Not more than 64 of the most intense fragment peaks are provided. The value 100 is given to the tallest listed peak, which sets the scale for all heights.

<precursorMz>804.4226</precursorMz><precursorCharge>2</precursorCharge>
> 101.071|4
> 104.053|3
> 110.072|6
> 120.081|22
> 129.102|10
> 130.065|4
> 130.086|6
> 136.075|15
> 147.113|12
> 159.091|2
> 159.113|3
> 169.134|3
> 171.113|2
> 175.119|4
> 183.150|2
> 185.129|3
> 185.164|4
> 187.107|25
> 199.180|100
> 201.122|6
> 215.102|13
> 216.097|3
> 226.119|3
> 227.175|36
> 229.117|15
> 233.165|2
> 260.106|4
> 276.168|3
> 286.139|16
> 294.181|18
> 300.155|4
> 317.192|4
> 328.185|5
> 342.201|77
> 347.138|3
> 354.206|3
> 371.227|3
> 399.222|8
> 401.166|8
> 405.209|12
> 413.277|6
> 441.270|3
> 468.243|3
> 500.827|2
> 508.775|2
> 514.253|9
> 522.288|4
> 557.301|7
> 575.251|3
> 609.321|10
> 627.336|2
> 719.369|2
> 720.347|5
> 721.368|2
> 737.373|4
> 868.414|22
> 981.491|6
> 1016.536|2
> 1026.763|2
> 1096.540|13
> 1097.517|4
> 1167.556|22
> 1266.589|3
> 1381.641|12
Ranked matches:
- LIDVADIMQSVEFK (very high)
Calculated mass: 1606.8276 Da
Neutral mass: 1606.831 Da
Fragment ions: {"a2": 199.180, "b3": 342.201, "b2": 227.175, "int. SV": 187.107, "y7": 868.414, "immonium F": 120.081, "y10": 1167.556, "y2": 294.181, "int. DVA": 286.139, "int. ID": 229.117, "y9": 1096.540, "int. DV": 215.102, "y12": 1381.641, "y1": 147.113, "y3-H2O": 405.209, "y5": 609.321, "y1-H2O": 129.102, "int. IDVA": 399.222, "int. DVAD": 401.166, "y8": 981.491, "a4": 413.277, "y1-NH3": 130.086, "int. ID-CO": 201.122, "y6-NH3": 720.347, "int. IDV": 328.185, "immonium Q": 101.071, "y4": 522.288, "int. MQ": 260.106, "int. ADI": 300.155, "y6": 737.373, "b4": 441.270, "int. QS": 216.097, "int. SV-CO": 159.113, "int. MQS": 347.138, "immonium M": 104.053, "y2-H2O": 276.168, "y6-H2O": 719.369, "b6": 627.336, "int. VA": 171.113}

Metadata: The digestion used trypsin. Instrument: Q Exactive. These are deconvoluted peaks, so an ion of higher charge, the precursor included, can appear at its 1+ m/z.